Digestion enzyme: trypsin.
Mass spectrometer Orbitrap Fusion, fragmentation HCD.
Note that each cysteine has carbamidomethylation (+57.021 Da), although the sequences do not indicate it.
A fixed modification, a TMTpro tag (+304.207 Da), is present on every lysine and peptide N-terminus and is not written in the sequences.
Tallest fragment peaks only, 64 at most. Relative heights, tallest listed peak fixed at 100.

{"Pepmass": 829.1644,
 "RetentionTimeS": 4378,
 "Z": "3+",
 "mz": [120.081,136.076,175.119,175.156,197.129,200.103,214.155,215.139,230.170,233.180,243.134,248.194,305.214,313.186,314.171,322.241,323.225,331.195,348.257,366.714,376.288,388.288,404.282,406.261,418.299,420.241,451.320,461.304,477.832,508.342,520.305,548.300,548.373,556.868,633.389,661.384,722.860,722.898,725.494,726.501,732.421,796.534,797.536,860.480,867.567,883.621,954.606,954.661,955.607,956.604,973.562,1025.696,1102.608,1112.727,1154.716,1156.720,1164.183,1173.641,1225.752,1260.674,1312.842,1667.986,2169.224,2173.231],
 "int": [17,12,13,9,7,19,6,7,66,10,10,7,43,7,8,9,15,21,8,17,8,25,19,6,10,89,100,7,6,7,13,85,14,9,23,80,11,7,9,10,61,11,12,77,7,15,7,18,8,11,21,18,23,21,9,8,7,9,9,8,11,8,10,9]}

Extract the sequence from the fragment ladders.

Neutral mass 2484.471 Da (precursor m/z 829.1644, 3+).

We read the y series from the C-terminus, starting from water plus a proton (19.018):
y1 451.320: +432.302 = K(+304.21)
y2 883.621: +432.301 = K(+304.21)
y3 954.661: +71.040 = A
y4 1025.696: +71.035 = A
y5 1112.727: +87.031 = S
y7 1312.842: +200.115 = a gap (could be L/I + S, or T + V, in either order)
MH+ - last y ion: 1172.64 = residues not identified by this step

The b series is read from the N-terminus and starts from a proton (1.007):
b1 420.241: +419.234 = D with the terminal +304.21
b2 548.300: +128.059 = Q
b3 661.384: +113.084 = L/I
b4 732.421: +71.037 = A
b5 860.480: +128.059 = Q
b6 973.562: +113.082 = L/I
b7 1102.608: +129.046 = E
b8 1173.641: +71.033 = A
b9 1260.674: +87.033 = S

Across the two ladders, b 1260.674 to the complement of y 1112.727: 113.08 = L/I

The matching sequence is DQIAQLEASLSAAKK, which has a calculated mass of 2484.473 Da. Caveat: nothing in these steps tells L from I.

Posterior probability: 99%
Fragment assignments: 451.32 (y1) | 883.62 (y2) | 954.66 (y3) | 477.83 (y3++) | 1025.70 (y4) | 1112.73 (y5) | 556.87 (y5++) | 1312.84 (y7) | 420.24 (b1) | 548.30 (b2) | 661.38 (b3) | 732.42 (b4) | 860.48 (b5) | 973.56 (b6) | 1102.61 (b7) | 1173.64 (b8) | 1260.67 (b9) | 520.31 (a2) | 633.39 (a3) | 200.10 (int. AQ) | 215.14 (int. LE-CO) | 243.13 (int. LE) | 313.19 (int. QIA) | 314.17 (int. LEA) | 305.21 (intact tag)